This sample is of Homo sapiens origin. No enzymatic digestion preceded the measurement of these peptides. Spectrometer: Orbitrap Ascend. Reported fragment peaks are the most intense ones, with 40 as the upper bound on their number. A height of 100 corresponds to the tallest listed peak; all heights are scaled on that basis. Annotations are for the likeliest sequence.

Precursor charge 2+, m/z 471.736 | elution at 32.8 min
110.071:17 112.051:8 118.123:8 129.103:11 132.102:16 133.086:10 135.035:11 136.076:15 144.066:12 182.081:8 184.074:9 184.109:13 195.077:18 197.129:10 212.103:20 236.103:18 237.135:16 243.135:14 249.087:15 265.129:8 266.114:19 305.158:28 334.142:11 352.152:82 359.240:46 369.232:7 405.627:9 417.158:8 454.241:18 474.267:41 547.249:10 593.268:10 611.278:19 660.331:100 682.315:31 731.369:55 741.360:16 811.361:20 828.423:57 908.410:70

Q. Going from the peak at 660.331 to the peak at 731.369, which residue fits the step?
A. The residue mass of alanine (A) is 71.037, which matches the gap of 71.038.

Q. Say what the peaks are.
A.
mz,ion
132.102,y1
359.240,y3
474.267,y4
660.331,y6
731.369,y7
828.423,y8
212.103,b2
195.077,b2-NH3
265.129,b3-H2O
266.114,b3-NH3
184.109,a2

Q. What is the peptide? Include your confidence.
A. NPAGEDARL (0.99)

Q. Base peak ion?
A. m/z 660.331 is labelled y6, which refers to the last 6 residues (GEDARL), charge 1+.

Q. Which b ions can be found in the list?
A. b2.

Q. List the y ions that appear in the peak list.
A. y1, y3, y4, y6, y7 and y8.

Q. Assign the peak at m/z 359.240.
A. Peak m/z 359.240 -> y3: the last 3 residues (ARL), charge 1+.